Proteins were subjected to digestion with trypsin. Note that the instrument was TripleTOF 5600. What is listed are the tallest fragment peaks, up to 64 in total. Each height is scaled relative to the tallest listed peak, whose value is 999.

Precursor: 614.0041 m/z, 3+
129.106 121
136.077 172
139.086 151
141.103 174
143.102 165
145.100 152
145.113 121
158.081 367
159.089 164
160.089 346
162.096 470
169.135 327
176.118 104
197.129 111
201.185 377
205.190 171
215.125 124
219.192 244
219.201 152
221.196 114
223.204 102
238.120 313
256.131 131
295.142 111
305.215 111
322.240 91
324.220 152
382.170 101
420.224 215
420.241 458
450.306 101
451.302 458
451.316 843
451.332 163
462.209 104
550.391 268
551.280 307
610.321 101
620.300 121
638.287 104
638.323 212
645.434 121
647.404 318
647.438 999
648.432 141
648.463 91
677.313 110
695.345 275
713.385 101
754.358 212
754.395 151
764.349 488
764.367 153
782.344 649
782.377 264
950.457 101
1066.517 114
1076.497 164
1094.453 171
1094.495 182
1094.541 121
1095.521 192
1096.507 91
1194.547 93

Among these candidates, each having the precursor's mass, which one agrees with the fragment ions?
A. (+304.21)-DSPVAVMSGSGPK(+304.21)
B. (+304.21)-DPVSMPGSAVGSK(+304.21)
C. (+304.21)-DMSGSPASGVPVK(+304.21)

C: (+304.21)-DMSGSPASGVPVK(+304.21).

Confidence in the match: very strong
Peak assignments:
238.120 → int. SPA-H2O
256.131 → int. SPA
305.215 → tag ion
324.220 → y3++
420.241 → b1
451.316 → y1
550.391 → y2
551.280 → b2
610.321 → a3
620.300 → b3-H2O
638.323 → b3
647.438 → y3
677.313 → b4-H2O
695.345 → b4
764.349 → b5-H2O
782.377 → b5
950.457 → b7
1066.517 → a9
1076.497 → b9-H2O
1094.495 → b9